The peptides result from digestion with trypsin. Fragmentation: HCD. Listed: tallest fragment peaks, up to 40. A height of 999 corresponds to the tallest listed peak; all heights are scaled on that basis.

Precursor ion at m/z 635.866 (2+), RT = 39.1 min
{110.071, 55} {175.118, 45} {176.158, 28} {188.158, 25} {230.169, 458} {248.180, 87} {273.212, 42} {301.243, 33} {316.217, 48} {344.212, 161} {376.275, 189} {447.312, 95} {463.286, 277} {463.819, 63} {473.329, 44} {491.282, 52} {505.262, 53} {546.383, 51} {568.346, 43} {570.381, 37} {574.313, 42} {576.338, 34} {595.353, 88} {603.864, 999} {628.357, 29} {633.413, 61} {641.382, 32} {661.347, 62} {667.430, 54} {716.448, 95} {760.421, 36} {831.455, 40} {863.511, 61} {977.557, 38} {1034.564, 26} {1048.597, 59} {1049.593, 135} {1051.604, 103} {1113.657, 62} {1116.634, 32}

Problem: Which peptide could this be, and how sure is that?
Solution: [TMT6plex]-NFM[Oxidation]SVAK[TMT6plex] [0.99]

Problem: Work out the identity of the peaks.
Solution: 230.169 = whole tag; 316.217 = a1; 344.212 = b1; 376.275 = y1; 447.312 = y2; 463.286 = a2; 491.282 = b2; 546.383 = y3; 603.864 = p-CH4SO^2; 633.413 = y4; 661.347 = b4-CH4SO; 716.448 = y5-CH4SO; 760.421 = b5-CH4SO; 831.455 = b6-CH4SO